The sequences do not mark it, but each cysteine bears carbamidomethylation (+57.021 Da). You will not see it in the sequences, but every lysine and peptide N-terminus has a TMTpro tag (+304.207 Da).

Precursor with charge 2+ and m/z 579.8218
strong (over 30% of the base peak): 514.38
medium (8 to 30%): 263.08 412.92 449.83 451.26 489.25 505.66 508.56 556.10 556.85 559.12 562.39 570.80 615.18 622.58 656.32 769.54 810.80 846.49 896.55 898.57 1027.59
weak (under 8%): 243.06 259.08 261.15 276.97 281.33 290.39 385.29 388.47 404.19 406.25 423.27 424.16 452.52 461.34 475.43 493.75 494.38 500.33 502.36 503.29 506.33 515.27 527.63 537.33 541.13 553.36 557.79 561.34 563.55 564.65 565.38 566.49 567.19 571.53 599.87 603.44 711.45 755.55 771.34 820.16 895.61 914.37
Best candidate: VAFFEEL [0.99]
PTMs: only the fixed ones
Formula: C50[13C]7H84N8[15N]2O15
Intensity explained: 21%
Backbone bonds with an ion: 6 of 6
Species: Mus musculus
Precursor neutral mass: 1157.629 Da
Ions assigned:
* 261.15 = y2
* 475.43 = b2
* 537.33 = y4
* 570.80 = parent-18^2+
* 622.58 = b3
* 755.55 = y6
* 769.54 = b4
* 898.57 = b5
* 1027.59 = b6

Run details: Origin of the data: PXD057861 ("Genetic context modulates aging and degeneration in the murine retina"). Sample: Mus musculus. Conditions of this sample: material: retina; mixed conditions: nine mouse strains at 4, 12 and 18 months, both sexes, plus pooled carrier channel. The proteins underwent trypsin digestion. Spectra were acquired by CID fragmentation; the instrument was Orbitrap Eclipse. Fragment m/z values are accurate only to about 0.5.